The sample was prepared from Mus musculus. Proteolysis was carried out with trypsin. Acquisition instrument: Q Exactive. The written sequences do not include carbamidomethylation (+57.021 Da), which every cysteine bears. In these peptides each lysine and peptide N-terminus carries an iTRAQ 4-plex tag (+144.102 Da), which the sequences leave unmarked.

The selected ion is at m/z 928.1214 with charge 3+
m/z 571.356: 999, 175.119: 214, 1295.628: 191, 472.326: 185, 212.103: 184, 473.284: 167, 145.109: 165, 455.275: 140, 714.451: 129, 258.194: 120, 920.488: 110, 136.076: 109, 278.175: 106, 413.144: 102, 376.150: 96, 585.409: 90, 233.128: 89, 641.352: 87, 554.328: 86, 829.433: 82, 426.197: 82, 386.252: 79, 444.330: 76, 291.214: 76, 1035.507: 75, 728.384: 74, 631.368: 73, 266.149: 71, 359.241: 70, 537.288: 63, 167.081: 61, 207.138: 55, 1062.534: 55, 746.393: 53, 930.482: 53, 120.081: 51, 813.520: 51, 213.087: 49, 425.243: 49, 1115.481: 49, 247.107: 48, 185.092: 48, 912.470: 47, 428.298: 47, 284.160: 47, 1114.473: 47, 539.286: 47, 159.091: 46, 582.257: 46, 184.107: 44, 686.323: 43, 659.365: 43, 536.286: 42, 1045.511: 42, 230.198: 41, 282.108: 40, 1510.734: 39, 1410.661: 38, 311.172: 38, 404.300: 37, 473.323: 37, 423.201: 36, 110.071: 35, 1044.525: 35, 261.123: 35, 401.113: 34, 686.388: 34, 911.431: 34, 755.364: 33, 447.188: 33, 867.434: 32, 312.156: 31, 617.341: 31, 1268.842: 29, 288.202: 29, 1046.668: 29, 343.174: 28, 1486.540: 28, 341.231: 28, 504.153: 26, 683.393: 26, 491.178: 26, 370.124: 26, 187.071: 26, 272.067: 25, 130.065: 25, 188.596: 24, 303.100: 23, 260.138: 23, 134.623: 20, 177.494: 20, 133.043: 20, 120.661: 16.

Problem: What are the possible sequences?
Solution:
* IQSWSTTNPNVDPYDAYDPSVLR, very high, 99%

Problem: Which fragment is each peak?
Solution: y1 175.119, y2 288.202, y5 571.356, y6 686.388, y8 920.488, y9 1035.507, y11 1295.628, y12 1410.661, y13²⁺ 755.364, b1 258.194, b2 386.252, b3 473.284, b4 659.365, b5 746.393, b8 1062.534, y5-NH3 554.328, b3-H2O 455.275, b4-H2O 641.352, b5-H2O 728.384, b6-H2O 829.433, b7-H2O 930.482, b8-H2O 1044.525, b8-NH3 1045.511, a1 230.198, a4 631.368, PS-H2O internal 167.081, NP-CO internal 184.107, PS internal 185.092, DA internal 187.071, NP internal 212.103, DP internal 213.087, PY-CO internal 233.128, PY internal 261.123, PSV-H2O internal 266.149, PSV internal 284.160, PNV internal 311.172, VDP internal 312.156, DPY internal 376.150, PNVD internal 426.197, PYDA internal 447.188, DPYD internal 491.178, immonium Y 136.076, immonium W 159.091, tag ion 145.109

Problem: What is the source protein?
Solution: Striatin (Strn, O55106), residues 540 to 562.

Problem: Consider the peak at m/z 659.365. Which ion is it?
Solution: m/z 659.365, ion b4, the first 4 residues (IQSW), charge 1+.

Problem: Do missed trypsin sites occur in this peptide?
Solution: Missed sites: 0.

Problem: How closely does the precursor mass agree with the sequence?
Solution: Compared with the calculated m/z (928.1195), the error amounts to +2.0 ppm.